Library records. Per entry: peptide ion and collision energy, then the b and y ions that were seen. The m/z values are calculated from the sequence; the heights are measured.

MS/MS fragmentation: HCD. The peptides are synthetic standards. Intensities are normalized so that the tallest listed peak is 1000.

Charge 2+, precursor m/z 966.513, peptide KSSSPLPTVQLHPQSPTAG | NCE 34
147.076: 30 y2
216.134: 150 b2
248.124: 100 y3
303.166: 110 b3
345.177: 820 y4
390.198: 250 b4
432.209: 560 y5
454.235: 40 y9 2+
487.251: 60 b5
513.285: 30 b10 2+
560.267: 60 y6
569.827: 20 b11 2+
600.335: 510 b6
638.356: 130 b12 2+
657.320: 1000 y7
666.849: 80 y13 2+
686.883: 30 b13 2+
697.388: 20 b7
750.912: 170 b14 2+
771.917: 60 y15 2+
798.436: 70 b8
842.954: 30 b16 2+
893.478: 50 b17 2+
897.504: 120 b9
902.465: 50 y18 2+
907.463: 70 y9
928.997: 50 b18 2+
1025.563: 80 b10
1035.522: 70 y10
1134.590: 60 y11
1138.647: 130 b11
1235.638: 40 y12
1275.706: 420 b12
1332.691: 390 y13
1445.775: 20 y14
1542.828: 50 y15

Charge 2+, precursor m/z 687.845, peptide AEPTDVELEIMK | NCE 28
201.087: 80 b2
278.153: 20 y2
391.237: 20 y3
520.280: 20 y4
587.805: 1000 y10 2+
633.364: 30 y5
762.407: 70 y6
861.475: 40 y7
976.502: 110 y8
1077.550: 80 y9
1174.602: 150 y10

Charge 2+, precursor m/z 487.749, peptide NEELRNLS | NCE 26
106.050: 110 y1
219.134: 100 y2
244.093: 370 b2
373.135: 130 b3
378.685: 140 b6 2+
435.227: 50 b7 2+
489.278: 180 y4
602.362: 440 y5
642.321: 50 b5
731.405: 1000 y6
756.363: 320 b6
860.447: 130 y7
869.448: 70 b7

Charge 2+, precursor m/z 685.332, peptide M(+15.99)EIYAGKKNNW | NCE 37
205.097: 50 y1
277.085: 1000 b2
319.140: 50 y2
390.169: 860 b3
409.219: 30 y7 2+
433.183: 40 y3
490.751: 70 y8 2+
547.293: 60 y9 2+
553.233: 30 b4
561.278: 310 y4
611.814: 10 y10 2+
689.373: 100 y5
746.394: 330 y6
817.432: 320 y7
937.481: 10 b8
980.495: 380 y8
1051.524: 10 b9
1093.579: 110 y9
1222.621: 20 y10

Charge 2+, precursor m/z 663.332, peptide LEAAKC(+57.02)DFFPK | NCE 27
147.113: 50 y1
243.134: 370 b2
244.166: 1000 y2
314.171: 240 b3
385.208: 100 b4
391.234: 100 y3
468.218: 10 b8 2+
471.231: 90 y7 2+
506.750: 100 y8 2+
513.303: 30 b5
538.302: 230 y4
542.268: 750 y9 2+
590.279: 20 b10 2+
606.790: 300 y10 2+
653.329: 50 y5
673.334: 30 b6
788.361: 200 b7
813.360: 300 y6
935.429: 110 b8
941.455: 240 y7
1012.492: 190 y8
1082.498: 430 b9
1083.529: 520 y9
1212.572: 30 y10

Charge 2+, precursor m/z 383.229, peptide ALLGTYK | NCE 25
147.113: 30 y1
185.128: 310 b2
291.168: 50 y5 2+
298.213: 20 b3
310.176: 50 y2
347.710: 40 y6 2+
411.224: 30 y3
468.245: 300 y4
581.329: 1000 y5
694.413: 70 y6

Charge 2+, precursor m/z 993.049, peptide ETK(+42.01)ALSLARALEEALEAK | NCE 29
147.113: 380 y1
218.150: 1000 y2
347.193: 420 y3
401.203: 150 b3
460.277: 300 y4
472.240: 180 b4
531.314: 290 y5
585.324: 60 b5
660.356: 260 y6
663.375: 150 b12 2+
727.896: 710 b13 2+
763.415: 720 b14 2+
789.399: 50 y7
792.951: 70 y15 2+
819.957: 80 b15 2+
878.004: 60 y16 2+
884.478: 190 b16 2+
902.483: 50 y8
928.528: 240 y17 2+
973.520: 60 y9
1012.579: 70 b9
1129.621: 50 y10
1325.742: 310 b12
1400.774: 220 y13
1454.785: 350 b13
1525.822: 330 b14
1584.896: 60 y15
1638.906: 320 b15
1767.949: 570 b16
1838.986: 160 b17

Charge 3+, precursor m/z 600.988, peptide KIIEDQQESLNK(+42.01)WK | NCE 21
147.113: 360 y1
242.186: 70 b2
333.192: 200 y2
355.270: 330 b3
364.203: 100 b6 2+
365.716: 90 y5 2+
409.232: 230 y6 2+
428.232: 250 b7 2+
484.313: 190 b4
492.753: 310 b8 2+
503.298: 310 y3
536.269: 250 b9 2+
537.783: 70 y8 2+
599.340: 110 b5
617.341: 850 y4
727.398: 320 b6
730.425: 440 y5
734.886: 270 b12 2+
780.389: 70 y12 2+
817.457: 1000 y6
855.457: 340 b7
946.499: 570 y7
984.500: 230 b8
1071.532: 90 b9
1074.558: 60 y8

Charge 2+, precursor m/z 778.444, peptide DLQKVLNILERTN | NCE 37
133.061: 30 y1
229.118: 550 b2
234.108: 50 y2
357.177: 390 b3
390.210: 240 y3
485.272: 80 b4
519.252: 180 y4
584.340: 390 b5
600.359: 100 y10 2+
632.336: 350 y5
661.893: 20 b11 2+
664.388: 10 y11 2+
697.424: 70 b6
712.417: 10 b12 2+
745.420: 240 y6
811.467: 20 b7
859.463: 510 y7
924.551: 10 b8
972.547: 1000 y8
1071.616: 670 y9
1199.711: 240 y10
1327.769: 20 y11